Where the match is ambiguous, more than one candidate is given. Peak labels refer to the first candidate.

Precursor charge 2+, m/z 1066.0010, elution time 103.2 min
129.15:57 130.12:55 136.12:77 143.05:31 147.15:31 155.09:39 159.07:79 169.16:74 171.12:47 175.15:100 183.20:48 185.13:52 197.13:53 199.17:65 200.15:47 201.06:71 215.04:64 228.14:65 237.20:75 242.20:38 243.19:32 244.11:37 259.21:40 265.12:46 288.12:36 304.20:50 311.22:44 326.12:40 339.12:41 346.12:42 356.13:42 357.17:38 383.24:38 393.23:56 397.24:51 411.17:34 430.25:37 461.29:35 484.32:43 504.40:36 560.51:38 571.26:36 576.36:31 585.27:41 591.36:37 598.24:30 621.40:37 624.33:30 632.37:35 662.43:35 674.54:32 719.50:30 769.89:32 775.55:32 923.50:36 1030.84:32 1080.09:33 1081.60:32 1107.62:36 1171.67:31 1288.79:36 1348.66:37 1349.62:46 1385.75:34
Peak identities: [(175.15, "y1"), (304.20, "y2"), (662.43, "y5"), (775.55, "y6"), (265.12, "b2"), (393.23, "b3"), (719.50, "b6"), (237.20, "a2"), (136.12, "Imm-Y")]
Best match: TYQLNVGGNM(+15.99)DFLNMLER
Est. probability: 0.90
Modifications: oxidation on M10; Bonds covered: 7 of 17; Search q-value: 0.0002; Protein match: Inositol-3-phosphate synthase (ino1, A0R7G6); Organism: Mycolicibacterium smegmatis; Residues the ladder does not order: T1-Y2, L4-V6, G7-F12, N14-L16

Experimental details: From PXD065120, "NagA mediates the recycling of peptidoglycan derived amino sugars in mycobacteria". The sample was prepared from Mycolicibacterium smegmatis. Sample details: material: whole cells; medium: Middlebrook 7H9; time: mid-exponential phase (OD600 0.8); genotype: wild type. The digest was prepared with trypsin. The experiment used Orbitrap Fusion as its mass spectrometer. Expect fragment mass errors of up to 0.5 m/z.